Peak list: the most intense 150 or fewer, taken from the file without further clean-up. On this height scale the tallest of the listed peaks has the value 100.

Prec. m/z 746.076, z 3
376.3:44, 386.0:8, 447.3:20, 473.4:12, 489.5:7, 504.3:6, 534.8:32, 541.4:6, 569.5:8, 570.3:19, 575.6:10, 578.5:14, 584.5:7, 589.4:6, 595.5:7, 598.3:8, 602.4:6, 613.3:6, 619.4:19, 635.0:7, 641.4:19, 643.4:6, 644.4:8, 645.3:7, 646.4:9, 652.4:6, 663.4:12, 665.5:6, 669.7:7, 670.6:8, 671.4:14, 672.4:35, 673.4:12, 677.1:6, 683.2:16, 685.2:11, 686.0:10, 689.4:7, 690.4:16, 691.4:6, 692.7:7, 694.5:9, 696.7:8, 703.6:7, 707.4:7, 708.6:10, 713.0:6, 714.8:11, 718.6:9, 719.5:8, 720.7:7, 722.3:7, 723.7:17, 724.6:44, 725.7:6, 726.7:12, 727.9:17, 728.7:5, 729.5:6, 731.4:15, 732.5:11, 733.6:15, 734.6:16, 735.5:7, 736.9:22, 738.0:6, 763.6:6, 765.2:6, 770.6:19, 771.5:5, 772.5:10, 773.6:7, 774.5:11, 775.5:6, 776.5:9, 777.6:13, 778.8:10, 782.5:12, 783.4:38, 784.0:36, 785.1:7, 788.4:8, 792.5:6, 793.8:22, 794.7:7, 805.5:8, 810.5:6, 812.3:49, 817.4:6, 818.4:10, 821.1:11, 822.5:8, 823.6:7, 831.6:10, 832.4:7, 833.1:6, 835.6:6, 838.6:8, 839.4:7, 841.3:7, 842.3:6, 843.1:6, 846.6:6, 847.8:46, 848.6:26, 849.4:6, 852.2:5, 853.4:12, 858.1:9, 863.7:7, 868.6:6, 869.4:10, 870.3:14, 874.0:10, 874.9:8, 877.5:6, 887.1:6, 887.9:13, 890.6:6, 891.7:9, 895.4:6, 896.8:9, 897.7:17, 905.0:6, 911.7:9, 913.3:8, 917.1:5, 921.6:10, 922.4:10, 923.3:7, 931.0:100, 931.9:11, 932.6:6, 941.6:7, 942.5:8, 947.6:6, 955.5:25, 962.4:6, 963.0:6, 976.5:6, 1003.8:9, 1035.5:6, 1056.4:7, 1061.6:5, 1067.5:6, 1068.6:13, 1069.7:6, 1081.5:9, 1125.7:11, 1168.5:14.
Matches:
#1 (tmt)-GALVTVGQLSC(nem)YDQAK(tmt) 99%
Mods: a TMT 6/10/11-plex tag on the N-terminus, N-ethylmaleimide on C11 and a TMT 6/10/11-plex tag on K16; Calculated mass: 2235.1975 Da; Explained intensity: 24%; Bond coverage: 11 of 15; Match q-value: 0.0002; Measured neutral mass: 2235.206 Da
What each peak is: 376.3 y1; 447.3 y2; 534.8 b9^2; 570.3 b4; 578.5 b10^2; 641.4 y8^2; 671.4 b5; 690.4 y4; 691.4 y4 13C; 770.6 b6; 771.5 b6 13C; 783.4 y11^2; 831.6 b13^2; 853.4 y5; 931.0 b15^2; 1068.6 b9; 1069.7 b9 13C; 1081.5 y6; 1168.5 y7

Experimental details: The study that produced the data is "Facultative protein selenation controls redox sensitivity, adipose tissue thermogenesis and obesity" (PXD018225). Species of origin: Mus musculus. Proteins were cut into peptides with trypsin. Mass spectrometer LTQ Orbitrap Velos, fragmentation CID. MS2 resolution: low (0.5 m/z tolerance).